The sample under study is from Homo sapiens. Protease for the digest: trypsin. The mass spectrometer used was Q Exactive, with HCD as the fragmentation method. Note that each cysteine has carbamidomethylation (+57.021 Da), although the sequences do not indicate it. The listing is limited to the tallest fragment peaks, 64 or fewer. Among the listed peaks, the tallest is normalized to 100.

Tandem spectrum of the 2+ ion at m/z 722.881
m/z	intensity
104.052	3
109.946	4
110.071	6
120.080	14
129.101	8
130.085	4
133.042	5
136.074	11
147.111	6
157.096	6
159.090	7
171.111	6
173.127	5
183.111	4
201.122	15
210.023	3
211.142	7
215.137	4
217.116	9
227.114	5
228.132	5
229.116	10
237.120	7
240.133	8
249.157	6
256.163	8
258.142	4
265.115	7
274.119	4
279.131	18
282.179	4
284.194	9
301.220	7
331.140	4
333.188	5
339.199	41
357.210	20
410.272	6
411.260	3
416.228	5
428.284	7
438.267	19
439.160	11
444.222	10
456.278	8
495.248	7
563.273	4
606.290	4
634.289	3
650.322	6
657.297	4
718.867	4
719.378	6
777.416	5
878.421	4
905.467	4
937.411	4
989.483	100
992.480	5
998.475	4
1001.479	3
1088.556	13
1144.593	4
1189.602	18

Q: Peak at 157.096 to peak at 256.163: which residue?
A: That is a gap of 99.067, so it matches valine (V) (residue mass 99.068).

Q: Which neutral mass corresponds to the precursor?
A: 1443.747 Da. Working: subtract the proton mass 1.00728 from the m/z, then multiply by 2.

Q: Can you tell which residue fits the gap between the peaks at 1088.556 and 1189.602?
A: The residue matching the gap of 101.046 is threonine (T), residue mass 101.048.

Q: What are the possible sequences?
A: VGVTVPDTITEWK [confident, 99%]

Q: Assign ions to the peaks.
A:
- y8, 989.483
- b4-H2O, 339.199
- b4, 357.210
- b5-H2O, 438.267
- y10, 1189.602
- internal VT, 201.122
- y9, 1088.556
- y3-H2O, 444.222
- a2, 129.101
- b3, 256.163
- b5, 456.278
- internal GVT-H2O, 240.133
- y8++, 495.248
- Imm-W, 159.090
- a5, 428.284
- y1, 147.111
- b2, 157.096
- y2, 333.188
- internal VT-CO, 173.127
- y6, 777.416
- y4, 563.273
- internal VT-H2O, 183.111
- internal TI, 215.137
- y1-NH3, 130.085
- internal GVT, 258.142

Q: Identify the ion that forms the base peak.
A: Ion: y8. m/z: 989.483. Corresponds to the last 8 residues (PDTITEWK), charge 1+.

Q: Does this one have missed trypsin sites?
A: No missed cleavages.